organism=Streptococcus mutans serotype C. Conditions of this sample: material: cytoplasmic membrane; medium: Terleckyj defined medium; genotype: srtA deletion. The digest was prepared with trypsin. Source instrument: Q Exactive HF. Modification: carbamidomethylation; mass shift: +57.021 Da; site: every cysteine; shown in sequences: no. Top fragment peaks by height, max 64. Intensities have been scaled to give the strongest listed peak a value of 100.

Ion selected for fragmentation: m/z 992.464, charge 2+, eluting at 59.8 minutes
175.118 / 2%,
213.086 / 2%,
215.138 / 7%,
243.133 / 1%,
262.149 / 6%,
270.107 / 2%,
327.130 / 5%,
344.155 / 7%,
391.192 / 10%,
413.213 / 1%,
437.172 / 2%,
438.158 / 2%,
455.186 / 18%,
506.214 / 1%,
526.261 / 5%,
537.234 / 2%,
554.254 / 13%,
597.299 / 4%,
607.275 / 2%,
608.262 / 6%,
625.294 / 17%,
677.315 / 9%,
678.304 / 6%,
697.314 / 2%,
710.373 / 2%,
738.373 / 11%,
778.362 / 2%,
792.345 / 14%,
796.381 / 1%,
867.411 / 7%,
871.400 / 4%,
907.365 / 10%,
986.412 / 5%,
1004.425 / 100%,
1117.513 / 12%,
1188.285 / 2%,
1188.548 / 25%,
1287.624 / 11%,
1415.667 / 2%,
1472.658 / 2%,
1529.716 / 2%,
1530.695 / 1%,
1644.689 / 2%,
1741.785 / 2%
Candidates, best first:
* EIPDGGQVAIPNDATN(deam)ESR (confidence 65%)
* EIPDGGQVAIPN(deam)DATNESR (confidence 35%)
These differ only in where the modification sits.
Protein's organism: Streptococcus mutans; Measured neutral mass: 1982.913 Da
Peak labels (top candidate): 1004.425 [y9], 1188.548 [y11], 455.186 [PDGGQ internal], 554.254 [PDGGQV internal], 1117.513 [y10], 1287.624 [y12], 907.365 [y8], 391.192 [y3], 215.138 [a2], 867.411 [b9], 678.304 [y6], 262.149 [y2], 986.412 [y9-18], 327.130 [PND internal], 871.400 [y17^2], 778.362 [b8-18], 1529.716 [y15], 607.275 [y5], 1741.785 [y17], 213.086 [PD internal], 270.107 [PDG internal], 697.314 [b7], 1415.667 [y13], 175.118 [y1], 506.214 [y4], 796.381 [b8], 243.133 [b2]